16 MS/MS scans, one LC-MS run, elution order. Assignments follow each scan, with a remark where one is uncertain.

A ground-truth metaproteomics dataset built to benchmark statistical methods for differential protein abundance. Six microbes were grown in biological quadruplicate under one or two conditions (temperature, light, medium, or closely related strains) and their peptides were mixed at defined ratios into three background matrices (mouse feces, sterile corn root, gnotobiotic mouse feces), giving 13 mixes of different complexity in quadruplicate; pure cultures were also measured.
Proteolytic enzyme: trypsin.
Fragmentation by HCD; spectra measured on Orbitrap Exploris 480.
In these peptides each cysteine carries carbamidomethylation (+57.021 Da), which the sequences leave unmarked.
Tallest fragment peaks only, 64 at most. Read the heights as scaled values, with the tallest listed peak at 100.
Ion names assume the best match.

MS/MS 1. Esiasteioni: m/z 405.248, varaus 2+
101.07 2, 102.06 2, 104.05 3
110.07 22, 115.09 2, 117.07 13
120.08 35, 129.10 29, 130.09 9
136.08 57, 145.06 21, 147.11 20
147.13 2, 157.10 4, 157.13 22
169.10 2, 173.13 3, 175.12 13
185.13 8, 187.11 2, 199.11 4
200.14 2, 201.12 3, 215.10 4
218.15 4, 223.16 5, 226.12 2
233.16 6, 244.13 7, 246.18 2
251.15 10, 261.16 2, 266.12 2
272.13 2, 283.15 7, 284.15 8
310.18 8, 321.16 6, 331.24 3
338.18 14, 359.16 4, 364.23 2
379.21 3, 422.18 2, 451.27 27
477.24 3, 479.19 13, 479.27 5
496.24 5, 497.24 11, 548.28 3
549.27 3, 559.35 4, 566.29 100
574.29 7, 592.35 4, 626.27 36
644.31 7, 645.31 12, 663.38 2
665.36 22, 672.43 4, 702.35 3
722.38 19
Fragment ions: 129.10: y1-H2O; 110.07: immonium H; 147.11: y1; 251.15: b2; 130.09: y1-NH3; 223.16: a2; 479.27: b4; 218.15: y2; 672.43: y6; 592.35: b5; 559.35: y5; 331.24: y3; 201.12: y2-NH3; 364.23: b3; 200.14: y2-H2O; 663.38: b6
Interpretation: HLIDIAK [0.80]; or HLIDLAK [0.05]
Leucine and isoleucine cannot be told apart here.
Looks chimeric with: SGVDIYR (2+), giving 145.06: b2; 175.12: y1; 244.13: b3; 338.18: y2; 359.16: b4; 451.27: y3; 566.29: y4; 665.36: y5; 722.38: y6

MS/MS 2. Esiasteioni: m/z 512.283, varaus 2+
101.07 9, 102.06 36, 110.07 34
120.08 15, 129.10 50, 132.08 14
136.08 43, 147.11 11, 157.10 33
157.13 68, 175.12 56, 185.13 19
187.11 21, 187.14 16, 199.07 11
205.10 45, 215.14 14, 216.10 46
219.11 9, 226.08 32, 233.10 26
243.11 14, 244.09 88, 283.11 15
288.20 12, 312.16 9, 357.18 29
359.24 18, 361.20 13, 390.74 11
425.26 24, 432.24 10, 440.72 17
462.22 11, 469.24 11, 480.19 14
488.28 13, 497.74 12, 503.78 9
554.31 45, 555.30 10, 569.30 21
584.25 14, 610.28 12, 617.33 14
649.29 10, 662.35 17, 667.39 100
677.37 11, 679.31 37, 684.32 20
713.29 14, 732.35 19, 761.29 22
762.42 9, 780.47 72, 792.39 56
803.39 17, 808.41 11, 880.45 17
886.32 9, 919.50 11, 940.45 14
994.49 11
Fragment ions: 667.39: y5; 244.09: b2; 780.47: y6; 175.12: y1; 216.10: a2; 554.31: y4; 102.06: immonium E; 110.07: immonium H; 226.08: b2-H2O; 357.18: b3; 425.26: y3; 288.20: y2; 390.74: y6^2
Interpretation: NEILEHIR [0.99]
Chemical formula: C44H74N14O14
Looks chimeric with: KDVYNEDKLHADEEALR (4+), giving 359.24: y3; 488.28: y4; 617.33: y5; 732.35: y6; 803.39: y7; 940.45: y8

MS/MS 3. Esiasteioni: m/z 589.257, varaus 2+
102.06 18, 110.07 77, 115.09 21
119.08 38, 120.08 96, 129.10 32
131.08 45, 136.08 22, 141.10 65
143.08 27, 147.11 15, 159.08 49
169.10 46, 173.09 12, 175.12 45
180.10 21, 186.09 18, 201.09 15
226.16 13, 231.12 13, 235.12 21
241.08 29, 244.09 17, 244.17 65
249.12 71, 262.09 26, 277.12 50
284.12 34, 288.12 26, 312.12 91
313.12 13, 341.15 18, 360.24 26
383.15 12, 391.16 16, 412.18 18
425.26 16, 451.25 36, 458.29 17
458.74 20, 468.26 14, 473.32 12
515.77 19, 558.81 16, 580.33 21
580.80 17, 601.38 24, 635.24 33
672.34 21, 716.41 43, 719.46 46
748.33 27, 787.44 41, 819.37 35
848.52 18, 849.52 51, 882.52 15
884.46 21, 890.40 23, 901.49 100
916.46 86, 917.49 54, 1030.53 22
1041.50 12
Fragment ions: 110.07: immonium H; 159.08: b2; 131.08: a2; 819.37: y8; 635.24: y6; 748.33: y7; 288.12: b3; 890.40: y9; 136.08: immonium Y; 102.06: immonium E; 341.15: b4-H2O; 412.18: b5-H2O
Interpretation: SAEAALSGHYDG [0.90]
Chemical formula: C49H72N14O20

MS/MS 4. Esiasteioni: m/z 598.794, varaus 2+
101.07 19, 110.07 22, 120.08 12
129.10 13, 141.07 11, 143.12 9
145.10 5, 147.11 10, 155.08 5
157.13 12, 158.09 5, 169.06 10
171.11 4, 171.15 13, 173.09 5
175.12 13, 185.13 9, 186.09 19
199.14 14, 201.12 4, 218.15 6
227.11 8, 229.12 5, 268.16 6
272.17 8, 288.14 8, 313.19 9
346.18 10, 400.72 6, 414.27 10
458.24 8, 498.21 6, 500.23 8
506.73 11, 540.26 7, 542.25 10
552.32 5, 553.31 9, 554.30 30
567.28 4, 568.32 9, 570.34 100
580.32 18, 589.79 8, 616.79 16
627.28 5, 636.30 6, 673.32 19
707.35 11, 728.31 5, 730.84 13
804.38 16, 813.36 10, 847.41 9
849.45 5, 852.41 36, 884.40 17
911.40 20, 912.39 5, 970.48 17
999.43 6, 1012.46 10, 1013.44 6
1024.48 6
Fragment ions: 911.40: y8; 101.07: immonium Q; 175.12: y1; 120.08: immonium F; 707.35: y6; 847.41: y8-CH4SO; 589.79: precursor-H2O^2; 636.30: y5; 1024.48: y9; 268.16: b3-H2O; 173.09: b2; 158.09: y1-NH3; 145.10: a2; 155.08: b2-H2O
Interpretation: ATLGM[Oxidation]AEQGFR [0.90]
Chemical formula: C50H81N15O17S

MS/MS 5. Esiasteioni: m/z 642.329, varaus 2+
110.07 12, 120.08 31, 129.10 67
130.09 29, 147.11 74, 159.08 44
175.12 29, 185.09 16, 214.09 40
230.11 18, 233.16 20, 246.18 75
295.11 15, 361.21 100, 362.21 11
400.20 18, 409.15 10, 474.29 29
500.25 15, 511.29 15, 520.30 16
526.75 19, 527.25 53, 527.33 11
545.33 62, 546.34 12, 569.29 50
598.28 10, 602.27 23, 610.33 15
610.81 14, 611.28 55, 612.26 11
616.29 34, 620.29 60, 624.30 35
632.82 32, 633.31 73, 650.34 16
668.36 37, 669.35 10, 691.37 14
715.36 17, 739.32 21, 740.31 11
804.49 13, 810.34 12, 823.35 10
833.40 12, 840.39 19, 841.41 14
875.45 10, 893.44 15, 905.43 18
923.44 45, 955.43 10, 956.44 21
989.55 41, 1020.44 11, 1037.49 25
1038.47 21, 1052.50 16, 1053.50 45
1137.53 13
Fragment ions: 147.11: y1; 129.10: y1-H2O; 569.29: b10^2; 989.55: y9; 120.08: immonium F; 130.09: y1-NH3; 610.33: precursor-CH4SO^2; 295.11: b2; 691.37: y6; 1137.53: b10; 409.15: b3
Interpretation: FM[Oxidation]NAIMLDGKK [0.90]
Chemical formula: C56H94N14O16S2

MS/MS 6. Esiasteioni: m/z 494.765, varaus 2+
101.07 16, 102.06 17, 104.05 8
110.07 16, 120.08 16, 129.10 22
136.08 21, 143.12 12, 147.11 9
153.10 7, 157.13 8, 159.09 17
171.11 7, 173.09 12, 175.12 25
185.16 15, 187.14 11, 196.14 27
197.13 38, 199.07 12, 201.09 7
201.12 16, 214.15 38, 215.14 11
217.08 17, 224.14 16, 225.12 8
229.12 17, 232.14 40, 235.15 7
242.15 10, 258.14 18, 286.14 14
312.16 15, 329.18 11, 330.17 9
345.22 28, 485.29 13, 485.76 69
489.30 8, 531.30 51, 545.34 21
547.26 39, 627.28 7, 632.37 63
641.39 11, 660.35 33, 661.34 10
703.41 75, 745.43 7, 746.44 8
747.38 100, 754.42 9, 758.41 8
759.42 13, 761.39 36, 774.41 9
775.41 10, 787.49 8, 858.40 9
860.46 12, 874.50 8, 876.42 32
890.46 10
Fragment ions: 747.38: y6; 485.76: precursor-H2O^2; 531.30: y4; 232.14: y2; 214.15: a2; 660.35: y5; 345.22: y3; 175.12: y1; 159.09: immonium W; 102.06: immonium E; 224.14: b2-H2O; 101.07: a1; 312.16: b3-NH3; 860.46: y7; 329.18: b3; 242.15: b2; 225.12: b2-NH3; 627.28: b5-NH3
Interpretation: QLSEWLGR [0.99]
Chemical formula: C44H69N13O13
Looks chimeric with: IDTLWEGR (2+), giving 229.12: b2; 330.17: b3; 547.26: y4; 761.39: y6; 876.42: y7

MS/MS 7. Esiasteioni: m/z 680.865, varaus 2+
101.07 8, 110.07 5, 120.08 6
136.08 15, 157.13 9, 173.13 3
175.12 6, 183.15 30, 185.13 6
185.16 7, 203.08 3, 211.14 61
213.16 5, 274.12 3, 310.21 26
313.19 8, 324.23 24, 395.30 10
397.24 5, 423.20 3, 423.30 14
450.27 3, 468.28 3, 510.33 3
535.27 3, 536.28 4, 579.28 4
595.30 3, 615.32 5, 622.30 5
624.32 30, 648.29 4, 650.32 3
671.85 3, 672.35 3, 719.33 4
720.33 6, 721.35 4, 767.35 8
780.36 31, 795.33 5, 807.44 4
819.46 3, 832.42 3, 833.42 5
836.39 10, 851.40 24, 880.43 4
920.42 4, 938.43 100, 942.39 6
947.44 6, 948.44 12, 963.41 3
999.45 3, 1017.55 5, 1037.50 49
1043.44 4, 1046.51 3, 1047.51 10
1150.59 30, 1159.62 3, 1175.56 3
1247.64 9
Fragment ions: 938.43: y10; 211.14: b2; 1037.50: y11; 780.36: y8; 183.15: a2; 624.32: y13^2; 1150.59: y12; 310.21: PLV internal; 851.40: y9; 324.23: b3; 423.30: b4; 395.30: a4; 1247.64: y13; 185.16: LV-CO internal; 175.12: y1; 615.32: y13-H2O^2; 213.16: LV internal; 622.30: y6; 397.24: PLVS internal; 920.42: y10-H2O; 468.28: PLVSA internal; 535.27: y5; 672.35: precursor-NH3^2; 671.85: precursor-H2O^2; 203.08: AM internal
Interpretation: IPLVSATGSTAMGR [0.99]
Chemical formula: C57H101N17O19S
Looks chimeric with: HGDLIGGADYTFDCTGNTK (3+), giving 423.20: b4; 536.28: b5; 650.32: b7; 795.33: y7; 836.39: b9; 942.39: y8; 999.45: b10; 1043.44: y9

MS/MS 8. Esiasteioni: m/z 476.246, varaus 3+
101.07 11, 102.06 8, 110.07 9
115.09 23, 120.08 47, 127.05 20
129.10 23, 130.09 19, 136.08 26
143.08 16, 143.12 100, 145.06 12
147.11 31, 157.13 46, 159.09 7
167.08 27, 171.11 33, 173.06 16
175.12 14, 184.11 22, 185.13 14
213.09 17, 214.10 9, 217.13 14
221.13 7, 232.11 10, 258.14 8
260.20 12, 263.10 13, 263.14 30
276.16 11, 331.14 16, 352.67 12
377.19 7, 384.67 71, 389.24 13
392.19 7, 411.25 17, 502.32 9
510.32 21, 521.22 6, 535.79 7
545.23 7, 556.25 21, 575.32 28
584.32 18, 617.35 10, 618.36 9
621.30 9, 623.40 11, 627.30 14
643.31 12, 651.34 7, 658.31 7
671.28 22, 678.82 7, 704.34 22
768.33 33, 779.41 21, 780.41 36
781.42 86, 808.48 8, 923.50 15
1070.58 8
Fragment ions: 120.08: immonium F; 575.32: y10-H2O^2; 510.32: y4; 584.32: y10^2; 411.25: y3; 923.50: y8; 175.12: y1; 101.07: a1; 623.40: y5; 232.11: a2; 110.07: immonium H; 1070.58: y9; 808.48: y7; 535.79: y9^2
Interpretation: QMPFDGQIVHVR [0.99]
Chemical formula: C63H99N19O17S
Protein match: DUF3830 family protein (RL4488, Q1MAR4)

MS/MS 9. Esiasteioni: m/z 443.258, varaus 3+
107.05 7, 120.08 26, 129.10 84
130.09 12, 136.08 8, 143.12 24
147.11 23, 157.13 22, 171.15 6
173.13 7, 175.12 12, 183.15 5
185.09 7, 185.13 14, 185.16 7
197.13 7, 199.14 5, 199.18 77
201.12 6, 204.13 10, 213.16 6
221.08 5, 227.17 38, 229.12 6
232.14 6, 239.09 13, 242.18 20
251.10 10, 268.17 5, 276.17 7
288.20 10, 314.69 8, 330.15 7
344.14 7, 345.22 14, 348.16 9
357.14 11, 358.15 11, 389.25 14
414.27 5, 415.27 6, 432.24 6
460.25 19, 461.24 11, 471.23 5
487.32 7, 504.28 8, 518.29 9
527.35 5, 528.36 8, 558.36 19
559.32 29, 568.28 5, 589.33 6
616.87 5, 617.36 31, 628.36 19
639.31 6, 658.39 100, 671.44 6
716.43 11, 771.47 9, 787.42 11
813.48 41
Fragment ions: 129.10: y1-H2O; 143.12: a2; 147.11: y1; 558.36: y6; 130.09: y1-NH3; 487.32: y5; 639.31: b8-H2O; 671.44: y7; 568.28: b7-H2O
Interpretation: LGEGTGAALAAGIVK [0.90]
Chemical formula: C58H102N16O19
Looks chimeric with: LASIKPLVDLTR (3+), giving 175.12: y1; 185.13: b2; 276.17: y2; 389.25: y3; 504.28: y4; 716.43: y6; 813.48: y7

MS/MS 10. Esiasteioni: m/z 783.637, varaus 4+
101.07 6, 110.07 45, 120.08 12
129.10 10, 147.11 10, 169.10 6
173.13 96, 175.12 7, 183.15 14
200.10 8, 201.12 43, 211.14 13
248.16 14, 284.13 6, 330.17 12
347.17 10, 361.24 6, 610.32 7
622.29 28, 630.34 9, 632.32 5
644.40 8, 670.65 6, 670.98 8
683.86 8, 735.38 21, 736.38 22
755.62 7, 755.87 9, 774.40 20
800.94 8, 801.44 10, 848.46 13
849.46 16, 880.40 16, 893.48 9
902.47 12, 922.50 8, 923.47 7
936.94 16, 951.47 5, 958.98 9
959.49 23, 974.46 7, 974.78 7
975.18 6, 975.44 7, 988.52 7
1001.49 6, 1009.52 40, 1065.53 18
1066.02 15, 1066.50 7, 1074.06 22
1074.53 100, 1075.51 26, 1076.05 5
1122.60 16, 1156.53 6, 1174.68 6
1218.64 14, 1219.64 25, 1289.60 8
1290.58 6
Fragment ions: 110.07: immonium H; 1009.52: y9; 936.94: b18^2; 1122.60: y10; 880.40: b17^2; 183.15: a2; 248.16: y2; 211.14: b2; 120.08: immonium F; 147.11: y1; 129.10: y1-H2O; 630.34: y11^2; 670.98: b19^3 iso1; 644.40: y6; 922.50: y8; 988.52: y19^2; 974.46: y27^3; 361.24: y3; 670.65: b19^3; 284.13: PAD internal
Interpretation: IPADCSVEFHPHGGSPAIHLSYDSPVLTK [0.90]
Chemical formula: C140H211N37O43S
Looks chimeric with: TVETNSDGRVDGGPILIGENFR (3+), giving 175.12: y1; 201.12: b2; 330.17: b3; 622.29: y5; 735.38: y6; 848.46: y7

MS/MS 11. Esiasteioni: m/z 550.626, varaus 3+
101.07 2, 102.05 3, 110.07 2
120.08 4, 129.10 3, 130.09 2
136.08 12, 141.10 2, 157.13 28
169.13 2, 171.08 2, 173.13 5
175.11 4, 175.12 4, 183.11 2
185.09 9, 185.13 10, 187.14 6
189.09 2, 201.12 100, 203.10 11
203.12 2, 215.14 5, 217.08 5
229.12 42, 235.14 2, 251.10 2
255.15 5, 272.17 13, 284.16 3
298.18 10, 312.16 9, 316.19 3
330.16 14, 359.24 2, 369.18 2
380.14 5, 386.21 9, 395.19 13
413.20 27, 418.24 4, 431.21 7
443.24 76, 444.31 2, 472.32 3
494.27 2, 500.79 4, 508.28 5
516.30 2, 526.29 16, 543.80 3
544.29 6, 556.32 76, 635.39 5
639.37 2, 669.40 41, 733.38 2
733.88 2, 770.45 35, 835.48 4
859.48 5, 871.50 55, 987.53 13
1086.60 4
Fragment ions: 157.13: a2; 987.53: y9; 136.08: immonium Y; 185.13: b2; 635.39: y5; 859.48: y7; 1086.60: y10; 175.12: y1; 543.80: y10^2; 472.32: y4; 110.07: immonium H; 733.88: y13^2 iso1; 359.24: y3; 494.27: y9^2; 733.38: y13^2
Interpretation: ALTDYVGASHYLLAR [0.90]
Chemical formula: C75H116N20O22
Looks chimeric with: DITTLLGNPR (2+), giving 229.12: b2; 272.17: y2; 330.16: b3; 386.21: y3; 443.24: y4; 544.29: b5; 556.32: y5; 669.40: y6; 770.45: y7; 871.50: y8

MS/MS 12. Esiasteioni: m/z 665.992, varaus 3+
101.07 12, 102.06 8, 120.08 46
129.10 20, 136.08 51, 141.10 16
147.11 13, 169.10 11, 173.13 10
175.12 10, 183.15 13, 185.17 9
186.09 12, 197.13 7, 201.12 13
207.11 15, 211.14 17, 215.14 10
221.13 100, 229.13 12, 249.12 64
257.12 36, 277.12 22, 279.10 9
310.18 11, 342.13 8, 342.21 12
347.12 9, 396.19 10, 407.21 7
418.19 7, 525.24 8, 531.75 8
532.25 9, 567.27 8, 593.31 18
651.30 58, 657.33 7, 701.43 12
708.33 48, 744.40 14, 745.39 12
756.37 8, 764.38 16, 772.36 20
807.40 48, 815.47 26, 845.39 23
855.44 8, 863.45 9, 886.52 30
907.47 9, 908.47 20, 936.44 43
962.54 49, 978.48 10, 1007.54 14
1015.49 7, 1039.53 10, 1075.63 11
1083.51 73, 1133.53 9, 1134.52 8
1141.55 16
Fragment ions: 651.30: y5; 136.08: immonium Y; 129.10: y1-H2O; 141.10: a2; 764.38: y6; 1141.55: y9; 147.11: y1; 310.18: y2; 169.10: b2; 978.48: y8; 1133.53: b10; 863.45: y7; 567.27: b10^2; 756.37: b7; 855.44: b8; 102.06: immonium E
Interpretation: APSYSHLVYDVLPDEYK [0.99]
Chemical formula: C93H134N20O29
Looks chimeric with: TFFEVDSVTMR (2+), giving 175.12: y1; 249.12: b2; 396.19: b3; 407.21: y3; 525.24: b4; 593.31: y5; 708.33: y6; 807.40: y7; 936.44: y8; 1083.51: y9

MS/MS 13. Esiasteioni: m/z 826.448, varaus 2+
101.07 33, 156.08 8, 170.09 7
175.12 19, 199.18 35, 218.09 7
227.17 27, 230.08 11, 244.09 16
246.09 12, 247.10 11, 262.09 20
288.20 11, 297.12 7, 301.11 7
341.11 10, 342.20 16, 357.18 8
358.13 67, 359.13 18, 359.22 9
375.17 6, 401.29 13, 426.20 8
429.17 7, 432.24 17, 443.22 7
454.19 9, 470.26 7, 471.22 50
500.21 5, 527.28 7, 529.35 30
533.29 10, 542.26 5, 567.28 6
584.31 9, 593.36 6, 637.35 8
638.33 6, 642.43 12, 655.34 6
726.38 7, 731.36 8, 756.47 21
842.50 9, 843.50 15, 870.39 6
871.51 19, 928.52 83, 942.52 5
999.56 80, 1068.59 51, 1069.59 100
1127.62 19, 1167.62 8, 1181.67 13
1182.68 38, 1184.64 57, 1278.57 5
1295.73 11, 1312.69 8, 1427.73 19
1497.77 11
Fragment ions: 358.13: b3; 1068.59: y10; 471.22: b4; 101.07: immonium Q; 432.24: y4; 1181.67: y11; 230.08: b2; 341.11: b3-NH3; 533.29: y5; 842.50: y8; 584.31: b5; 454.19: b4-NH3; 443.22: a4; 567.28: b5-NH3
Interpretation: DNQILPEPVITPTSK [0.99]
Chemical formula: C73H122N18O25

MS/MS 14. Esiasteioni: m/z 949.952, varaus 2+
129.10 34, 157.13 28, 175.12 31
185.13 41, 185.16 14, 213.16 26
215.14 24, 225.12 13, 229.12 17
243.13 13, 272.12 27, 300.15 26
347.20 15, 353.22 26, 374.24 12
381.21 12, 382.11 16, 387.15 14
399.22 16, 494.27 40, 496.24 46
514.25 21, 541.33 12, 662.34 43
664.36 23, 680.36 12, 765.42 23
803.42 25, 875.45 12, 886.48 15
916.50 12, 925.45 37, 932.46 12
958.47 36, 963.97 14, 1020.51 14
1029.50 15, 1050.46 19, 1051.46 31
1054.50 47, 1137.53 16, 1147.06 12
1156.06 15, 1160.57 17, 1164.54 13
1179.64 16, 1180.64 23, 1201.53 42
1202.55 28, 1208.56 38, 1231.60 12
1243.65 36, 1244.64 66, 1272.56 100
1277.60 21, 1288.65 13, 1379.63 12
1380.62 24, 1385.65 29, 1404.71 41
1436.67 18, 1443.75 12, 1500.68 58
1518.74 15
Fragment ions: 1272.56: y11; 1500.68: y13; 1054.50: y9; 496.24: b5-H2O; 1201.53: y10; 494.27: y4; 1208.56: y11-CH4SO; 925.45: y8; 175.12: y1; 1385.65: y12; 272.12: GVD internal; 300.15: b3; 215.14: a2; 765.42: y7; 514.25: b5; 1436.67: y13-CH4SO; 399.22: b4; 1137.53: y10-CH4SO; 347.20: y3; 243.13: b2; 225.12: b2-H2O; 381.21: b4-H2O; 680.36: b7-H2O
Interpretation: ELGVDIAM[Oxidation]ECTGIFTAR [0.99]
Chemical formula: C80H131N21O28S2

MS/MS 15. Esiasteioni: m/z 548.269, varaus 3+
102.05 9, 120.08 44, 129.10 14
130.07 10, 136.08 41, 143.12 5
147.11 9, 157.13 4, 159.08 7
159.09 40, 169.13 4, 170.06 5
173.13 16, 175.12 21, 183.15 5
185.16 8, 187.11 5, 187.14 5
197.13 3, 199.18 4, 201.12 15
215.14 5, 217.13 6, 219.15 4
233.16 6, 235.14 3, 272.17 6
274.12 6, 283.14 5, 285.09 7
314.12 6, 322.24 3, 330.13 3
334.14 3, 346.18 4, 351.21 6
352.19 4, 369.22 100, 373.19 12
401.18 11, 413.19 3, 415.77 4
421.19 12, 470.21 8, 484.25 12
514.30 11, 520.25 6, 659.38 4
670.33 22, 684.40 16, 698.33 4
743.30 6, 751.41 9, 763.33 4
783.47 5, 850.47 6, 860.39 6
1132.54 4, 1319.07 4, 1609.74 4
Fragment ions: 369.22: y3; 120.08: immonium F; 136.08: immonium Y; 159.09: immonium W; 670.33: y5; 175.12: y1; 173.13: a2; 201.12: b2; 484.25: y4; 102.05: immonium E; 860.39: b7; 351.21: y3-H2O; 272.17: y2; 352.19: y3-NH3; 346.18: b3-H2O; 1132.54: y9; 334.14: FEG internal
Interpretation: VTYFEGYLWDPPR [0.99]
Chemical formula: C80H107N17O21

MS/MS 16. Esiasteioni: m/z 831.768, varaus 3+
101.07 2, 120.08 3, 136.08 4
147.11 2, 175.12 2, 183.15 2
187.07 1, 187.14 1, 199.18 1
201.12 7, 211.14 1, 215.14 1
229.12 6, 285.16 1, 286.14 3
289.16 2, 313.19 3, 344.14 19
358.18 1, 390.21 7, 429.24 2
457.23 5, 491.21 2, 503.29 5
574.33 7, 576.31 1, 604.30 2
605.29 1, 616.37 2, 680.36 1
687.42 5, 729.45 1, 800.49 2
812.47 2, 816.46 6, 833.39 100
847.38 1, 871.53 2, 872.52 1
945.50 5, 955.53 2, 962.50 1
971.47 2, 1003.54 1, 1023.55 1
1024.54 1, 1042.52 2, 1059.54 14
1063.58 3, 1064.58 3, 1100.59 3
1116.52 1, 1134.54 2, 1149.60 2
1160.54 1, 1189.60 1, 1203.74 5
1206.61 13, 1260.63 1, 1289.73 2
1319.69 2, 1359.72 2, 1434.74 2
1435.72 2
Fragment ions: 136.08: immonium Y; 286.14: b3; 1359.72: y13; 800.49: y8; 871.53: y9; 616.37: y6; 147.11: y1; 1134.54: b11; 101.07: immonium Q; 971.47: b10; 1149.60: y11; 729.45: y7; 680.36: y13^2; 187.07: b2; 1116.52: b11-H2O
Interpretation: EGVIGATSQQYPLMM[Oxidation]AALGVEAIK [0.55]; or EGVIGATSQQYPLM[Oxidation]MAALGVEAIK [0.35]
The fragments leave the site open.
Looks chimeric with: DLDLFNEELALTNR (2+), giving 175.12: y1; 229.12: b2; 289.16: y2; 344.14: b3; 390.21: y3; 457.23: b4; 503.29: y4; 574.33: y5; 604.30: b5; 847.38: b7; 945.50: y8; 1059.54: y9; 1160.54: b10; 1206.61: y10; 1319.69: y11